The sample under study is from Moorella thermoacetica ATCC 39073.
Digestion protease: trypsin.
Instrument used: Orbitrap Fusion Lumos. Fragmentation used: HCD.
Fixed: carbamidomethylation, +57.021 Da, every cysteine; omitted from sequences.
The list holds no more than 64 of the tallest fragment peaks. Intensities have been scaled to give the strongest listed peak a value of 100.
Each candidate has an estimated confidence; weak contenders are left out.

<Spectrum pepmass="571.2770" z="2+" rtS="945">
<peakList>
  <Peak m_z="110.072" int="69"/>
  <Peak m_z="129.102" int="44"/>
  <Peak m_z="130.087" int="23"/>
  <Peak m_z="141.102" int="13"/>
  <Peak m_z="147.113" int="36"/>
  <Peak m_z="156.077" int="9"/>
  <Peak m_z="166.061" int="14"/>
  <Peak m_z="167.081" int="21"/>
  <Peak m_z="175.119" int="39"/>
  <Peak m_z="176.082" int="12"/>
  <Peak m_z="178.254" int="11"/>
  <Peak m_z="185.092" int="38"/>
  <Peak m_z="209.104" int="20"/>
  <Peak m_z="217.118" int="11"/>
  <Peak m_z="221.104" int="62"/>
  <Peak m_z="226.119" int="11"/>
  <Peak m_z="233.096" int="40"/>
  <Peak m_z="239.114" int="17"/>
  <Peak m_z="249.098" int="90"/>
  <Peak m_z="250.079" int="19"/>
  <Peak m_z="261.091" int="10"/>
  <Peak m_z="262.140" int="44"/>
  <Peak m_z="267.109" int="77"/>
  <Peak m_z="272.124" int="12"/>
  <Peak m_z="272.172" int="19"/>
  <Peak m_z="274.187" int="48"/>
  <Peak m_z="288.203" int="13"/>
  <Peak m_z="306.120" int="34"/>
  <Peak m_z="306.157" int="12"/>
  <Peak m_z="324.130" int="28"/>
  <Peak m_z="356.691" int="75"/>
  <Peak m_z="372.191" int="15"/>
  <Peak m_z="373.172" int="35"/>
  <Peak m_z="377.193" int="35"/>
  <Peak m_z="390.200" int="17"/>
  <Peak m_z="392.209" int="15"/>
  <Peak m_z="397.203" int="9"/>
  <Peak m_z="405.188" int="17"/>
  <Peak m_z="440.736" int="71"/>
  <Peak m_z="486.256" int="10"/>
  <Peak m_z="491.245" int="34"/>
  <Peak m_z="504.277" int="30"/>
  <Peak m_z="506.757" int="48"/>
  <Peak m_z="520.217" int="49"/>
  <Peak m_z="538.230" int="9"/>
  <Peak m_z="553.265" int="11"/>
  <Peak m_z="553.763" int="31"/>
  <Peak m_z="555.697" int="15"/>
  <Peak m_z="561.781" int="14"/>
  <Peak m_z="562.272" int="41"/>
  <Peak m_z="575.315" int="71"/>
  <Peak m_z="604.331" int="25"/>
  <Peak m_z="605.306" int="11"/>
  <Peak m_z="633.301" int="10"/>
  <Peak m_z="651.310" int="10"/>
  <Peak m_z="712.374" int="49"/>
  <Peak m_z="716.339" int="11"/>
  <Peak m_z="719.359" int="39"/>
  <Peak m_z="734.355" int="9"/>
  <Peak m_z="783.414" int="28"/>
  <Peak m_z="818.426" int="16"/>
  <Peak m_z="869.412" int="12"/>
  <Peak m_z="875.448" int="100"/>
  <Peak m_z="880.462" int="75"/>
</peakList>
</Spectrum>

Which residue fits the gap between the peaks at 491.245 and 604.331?
The peaks are 113.086 apart, matching leucine or isoleucine (L/I) with residue mass 113.084.

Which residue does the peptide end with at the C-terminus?
K = lysine.

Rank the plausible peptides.
EHGVDLTQDK 99%

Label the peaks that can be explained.
110.072: H immonium
129.102: y1-H2O
130.087: y1-NH3
147.113: y1
239.114: a2
249.098: b2-H2O
262.140: y2
267.109: b2
272.124: GVD internal
306.120: b3-H2O
324.130: b3
372.191: y3-H2O
373.172: y3-NH3
390.200: y3
405.188: b4-H2O
491.245: y4
506.757: y9^2
520.217: b5-H2O
538.230: b5
562.272: parent-H2O^2
604.331: y5
633.301: b6-H2O
651.310: b6
719.359: y6
818.426: y7
875.448: y8

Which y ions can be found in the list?
y1, y2, y3, y4, y5, y6, y7, y8 and y9.